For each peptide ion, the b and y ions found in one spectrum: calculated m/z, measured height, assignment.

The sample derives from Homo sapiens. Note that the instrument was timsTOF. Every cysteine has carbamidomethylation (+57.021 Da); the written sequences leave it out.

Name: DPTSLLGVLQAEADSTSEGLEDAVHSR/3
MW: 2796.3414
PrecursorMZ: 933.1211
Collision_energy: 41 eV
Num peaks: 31
314.135 34 b3
399.210 63 y3
401.167 42 b4
498.278 26 y4
514.251 53 b5
569.315 100 y5
627.335 45 b6
684.342 39 y6
684.356 32 b7
751.840 43 y14 2+
783.425 20 b8
813.385 28 y7
887.398 49 y17 2+
896.509 20 b9
926.469 37 y8
951.427 40 y18 2+
983.490 38 y9
1007.969 64 y19 2+
1024.567 27 b10
1057.503 35 y20 2+
1086.014 38 y21 2+
1095.604 23 b11
1112.533 32 y10
1142.556 61 y22 2+
1199.098 20 y23 2+
1199.565 36 y11
1242.614 49 y24 2+
1293.138 54 y25 2+
1300.613 21 y12
1387.645 22 y13
1502.672 16 y14

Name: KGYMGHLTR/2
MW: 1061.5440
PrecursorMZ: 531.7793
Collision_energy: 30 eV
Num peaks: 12
276.167 64 y2
349.187 55 b3
389.251 31 y3
480.228 38 b4
526.310 58 y4
537.249 26 b5
583.331 100 y5
674.308 72 b6
714.372 67 y6
877.435 51 y7
888.440 66 b8
934.456 94 y8

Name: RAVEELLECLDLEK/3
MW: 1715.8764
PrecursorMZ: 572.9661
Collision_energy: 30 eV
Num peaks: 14
276.155 31 y2
327.214 58 b3
389.239 35 y3
456.257 60 b4
504.266 43 y4
585.299 72 b5
617.350 51 y5
695.842 40 y11 2+
698.383 100 b6
777.381 57 y6
811.467 67 b7
906.424 26 y7
940.510 29 b8
1019.508 48 y8

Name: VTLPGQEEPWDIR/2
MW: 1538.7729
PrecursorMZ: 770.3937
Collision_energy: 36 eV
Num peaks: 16
288.203 37 y2
314.207 22 b3
403.230 28 y3
411.260 10 b4
596.340 30 b6
686.362 54 y5
725.383 13 b7
815.405 47 y6
854.425 24 b8
944.447 51 y7
951.478 21 b9
1072.506 21 y8
1129.527 27 y9
1137.557 34 b10
1226.580 100 y10
1339.664 14 y11

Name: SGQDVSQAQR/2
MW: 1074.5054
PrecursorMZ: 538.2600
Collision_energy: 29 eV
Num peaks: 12
303.178 48 y2
374.215 39 y3
388.146 38 b4
487.215 22 b5
502.273 32 y4
574.247 39 b6
589.305 100 y5
688.374 48 y6
803.401 23 y7
901.401 32 b9
931.459 15 y8
988.481 21 y9

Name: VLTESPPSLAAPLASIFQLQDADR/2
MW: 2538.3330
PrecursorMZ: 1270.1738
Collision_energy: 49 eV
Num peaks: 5
992.480 46 y8
995.541 33 b10
1066.578 41 b11
1263.633 100 y11
1276.715 55 b13

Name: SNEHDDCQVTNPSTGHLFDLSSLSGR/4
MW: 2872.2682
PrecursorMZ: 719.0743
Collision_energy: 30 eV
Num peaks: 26
319.172 38 y3
429.638 36 b7 2+
493.667 55 b8 2+
519.289 51 y5
543.201 54 b9 2+
583.211 27 b5
593.725 39 b10 2+
606.321 20 y6
650.747 43 b11 2+
698.238 33 b6
719.405 39 y7
738.876 60 y14 2+
787.402 100 y15 2+
834.432 25 y8
844.424 27 y16 2+
858.268 30 b7
894.947 58 y17 2+
944.482 43 y18 2+
981.500 18 y9
986.327 36 b8
1008.511 35 y19 2+
1077.943 20 b19 2+
1085.395 17 b9
1186.443 32 b10
1288.664 22 y12
1300.486 20 b11

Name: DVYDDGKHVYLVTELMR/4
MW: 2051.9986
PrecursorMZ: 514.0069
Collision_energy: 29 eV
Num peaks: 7
215.103 48 b2
306.159 19 y2
419.243 55 y3
515.235 100 b9 2+
548.286 83 y4
649.334 25 y5
653.309 73 b11 2+

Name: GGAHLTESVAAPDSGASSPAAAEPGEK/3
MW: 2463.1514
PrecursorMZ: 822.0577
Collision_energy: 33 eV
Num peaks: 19
430.230 20 y4
462.233 65 b10 2+
478.738 83 y10 2+
546.278 56 b12 2+
559.272 42 y5
629.799 50 y14 2+
630.309 72 y6
666.321 38 b7
675.818 77 b15 2+
735.839 100 y16 2+
772.384 51 y8
846.895 78 b19 2+
852.421 36 b9
869.436 24 y9
923.458 39 b10
956.468 32 y10
994.495 39 b11
1043.500 31 y11
1159.530 69 b26 2+

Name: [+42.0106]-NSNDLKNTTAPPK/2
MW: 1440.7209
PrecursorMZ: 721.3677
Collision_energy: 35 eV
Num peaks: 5
412.255 78 y4
513.303 97 y5
614.351 100 y6
929.432 70 b8
1030.480 78 b9

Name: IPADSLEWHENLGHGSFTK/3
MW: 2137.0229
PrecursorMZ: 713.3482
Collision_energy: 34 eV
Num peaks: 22
211.144 100 b2
395.229 22 y3
397.208 66 b4
484.240 43 b5
525.256 60 b9 2+
539.282 65 y5
597.324 84 b6
613.799 83 y11 2+
646.799 61 b11 2+
676.341 37 y6
706.839 32 y12 2+
726.367 55 b7
771.360 53 y13 2+
827.902 72 y14 2+
871.418 53 y15 2+
912.446 32 b8
928.932 52 y16 2+
960.490 31 y9
964.450 89 y17 2+
1012.977 32 y18 2+
1089.532 42 y10
1226.591 24 y11

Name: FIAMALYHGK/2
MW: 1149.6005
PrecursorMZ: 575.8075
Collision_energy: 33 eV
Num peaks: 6
341.193 71 y3
504.257 54 y4
617.341 100 y5
688.378 96 y6
819.418 67 y7
890.455 78 y8